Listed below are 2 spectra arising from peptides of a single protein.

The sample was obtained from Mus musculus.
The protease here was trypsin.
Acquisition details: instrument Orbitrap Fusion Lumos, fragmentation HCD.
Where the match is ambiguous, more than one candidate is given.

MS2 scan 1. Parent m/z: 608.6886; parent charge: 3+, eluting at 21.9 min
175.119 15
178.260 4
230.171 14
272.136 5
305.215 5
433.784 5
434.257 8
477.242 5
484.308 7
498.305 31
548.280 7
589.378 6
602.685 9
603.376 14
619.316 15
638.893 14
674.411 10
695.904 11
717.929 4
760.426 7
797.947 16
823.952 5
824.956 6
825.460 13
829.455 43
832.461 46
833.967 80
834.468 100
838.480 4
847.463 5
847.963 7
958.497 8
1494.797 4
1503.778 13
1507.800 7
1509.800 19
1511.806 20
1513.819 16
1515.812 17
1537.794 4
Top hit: (tmtpro)-EK(tmtpro)EPIAASTNR, 99%
Marked peaks: 175.12 (y1+), 272.14 (y2-NH3+), 305.22 (tag ion), 433.78 (b2++), 434.26 (b1+), 477.24 (y4+), 498.31 (b3++), 548.28 (y5+), 602.69 (precursor-H2O+++), 603.38 (b5++), 619.32 (y6+), 638.89 (b6++), 674.41 (b7++), 695.90 (y10++), 717.93 (b8++), 829.46 (y8+), 958.50 (y9+)

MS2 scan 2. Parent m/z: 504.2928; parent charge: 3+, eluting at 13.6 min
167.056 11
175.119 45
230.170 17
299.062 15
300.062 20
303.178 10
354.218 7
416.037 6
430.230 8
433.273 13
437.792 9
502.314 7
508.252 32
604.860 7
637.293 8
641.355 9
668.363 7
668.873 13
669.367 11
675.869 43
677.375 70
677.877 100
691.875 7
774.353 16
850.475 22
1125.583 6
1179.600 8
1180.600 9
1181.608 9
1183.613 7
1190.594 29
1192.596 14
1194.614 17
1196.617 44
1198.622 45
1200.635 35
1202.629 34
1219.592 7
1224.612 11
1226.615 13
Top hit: (tmtpro)-K(tmtpro)HEGFER, 98%
Marked peaks: 175.12 (y1+), 437.79 (b2++), 502.31 (b3++), 508.25 (y4+), 637.29 (y5+), 668.87 (b6++), 774.35 (y6+)

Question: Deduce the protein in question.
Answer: Spectrin alpha chain, non-erythrocytic 1 (Sptan1, P16546).